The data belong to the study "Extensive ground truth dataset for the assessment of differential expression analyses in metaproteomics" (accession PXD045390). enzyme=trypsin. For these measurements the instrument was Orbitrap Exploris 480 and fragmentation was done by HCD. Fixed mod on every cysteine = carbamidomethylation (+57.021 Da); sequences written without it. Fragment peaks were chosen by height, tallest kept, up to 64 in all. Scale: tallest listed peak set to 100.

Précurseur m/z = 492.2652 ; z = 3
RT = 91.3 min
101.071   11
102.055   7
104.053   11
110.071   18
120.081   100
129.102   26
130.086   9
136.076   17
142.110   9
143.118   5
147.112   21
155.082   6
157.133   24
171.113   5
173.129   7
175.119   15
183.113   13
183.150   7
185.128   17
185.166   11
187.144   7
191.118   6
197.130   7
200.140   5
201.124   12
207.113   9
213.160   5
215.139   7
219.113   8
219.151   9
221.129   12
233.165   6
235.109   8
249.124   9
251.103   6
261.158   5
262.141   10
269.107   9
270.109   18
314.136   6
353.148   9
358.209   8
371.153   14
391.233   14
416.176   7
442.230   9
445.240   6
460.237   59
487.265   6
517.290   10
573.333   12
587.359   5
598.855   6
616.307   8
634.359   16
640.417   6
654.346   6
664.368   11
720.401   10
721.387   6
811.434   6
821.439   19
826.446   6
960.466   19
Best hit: IAPGDTVTFIPTDK (very strong)
Elemental formula: C67H107N15O22 | Monoisotopic mass: 1473.7715 Da | Mass error: +1.5 ppm | Cleavages seen: 7 of 13
Interpreted peaks: Imm-F at 120.081 | y4 at 460.237 | y1-H2O at 129.102 | a2 at 157.133 | y1 at 147.112 | y7 at 821.439 | PGD internal at 270.109 | b2 at 185.128 | PGDT internal at 371.153 | y5 at 573.333 | y6 at 720.401 | y2 at 262.141 | y1-NH3 at 130.086 | y4-H2O at 442.230 | PTD internal at 314.136 | b7 at 654.346